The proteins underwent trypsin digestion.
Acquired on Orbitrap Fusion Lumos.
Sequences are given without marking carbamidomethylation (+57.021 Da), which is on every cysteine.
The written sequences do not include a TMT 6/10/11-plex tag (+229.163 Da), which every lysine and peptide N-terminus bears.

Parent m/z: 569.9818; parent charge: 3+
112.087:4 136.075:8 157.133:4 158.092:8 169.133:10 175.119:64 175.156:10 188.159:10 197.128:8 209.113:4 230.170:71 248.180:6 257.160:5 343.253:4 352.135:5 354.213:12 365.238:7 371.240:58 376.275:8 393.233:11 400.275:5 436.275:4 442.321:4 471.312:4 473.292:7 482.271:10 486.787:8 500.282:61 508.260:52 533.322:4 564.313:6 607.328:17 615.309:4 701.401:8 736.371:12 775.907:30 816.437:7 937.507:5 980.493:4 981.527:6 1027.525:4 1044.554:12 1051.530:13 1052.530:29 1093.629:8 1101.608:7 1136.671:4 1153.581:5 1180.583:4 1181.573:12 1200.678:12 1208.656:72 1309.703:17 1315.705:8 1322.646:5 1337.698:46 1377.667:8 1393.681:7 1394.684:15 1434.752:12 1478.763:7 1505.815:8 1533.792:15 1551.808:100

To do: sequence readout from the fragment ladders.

With a charge of 3+, the precursor at m/z 569.9818 amounts to 1706.924 Da as a neutral molecule.

y ladder from the C-terminus, baseline water + proton = 19.018:
y1 175.119: +156.101 = R
y3 371.240: +196.121 = a gap consistent with P + V
y4 500.282: +129.042 = E
y5 615.309: +115.027 = D
y7 1101.608: +486.299 = a gap consistent with E + K(+229.16)
y8 1200.678: +99.070 = V
y9 1315.705: +115.027 = D
Subtract the last y ion from the whole peptide (MH+): 392.23 = Y with the terminal +229.16

The b ions, taken from the N-terminus, build up from a proton (1.007):
b1 393.233: +392.226 = Y with the terminal +229.16
b2 508.260: +115.027 = D
b3 607.328: +99.068 = V
b4 736.371: +129.043 = E
b5 1093.629: +357.258 = K(+229.16)
b6 1208.656: +115.027 = D
b7 1337.698: +129.042 = E
b8 1434.752: +97.054 = P
Beyond the last b ion, up to the whole peptide (MH+, less water): 255.17 = a gap consistent with R + V

Joining the ladders at b 1434.752 and y 175.119: 99.07 = V

The spectrum is assigned to YDVEKDEPVR, calculated mass 1706.924 Da.

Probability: 0.99
Fragment assignments:
112.087 R-NH3 immonium
136.075 Y immonium
158.092 y1-NH3+
169.133 internal PV-CO
175.119 y1+
197.128 internal PV
230.170 intact tag
257.160 y2-NH3+
354.213 y3-NH3+
365.238 a1+
371.240 y3+
393.233 b1+
473.292 internal KD
482.271 y4-H2O+
486.787 y6++
500.282 y4+
508.260 b2+
607.328 b3+
615.309 y5+
701.401 internal DVEK
736.371 b4+
1093.629 b5+
1101.608 y7+
1200.678 y8+
1208.656 b6+
1309.703 a7+
1315.705 y9+
1337.698 b7+
1434.752 b8+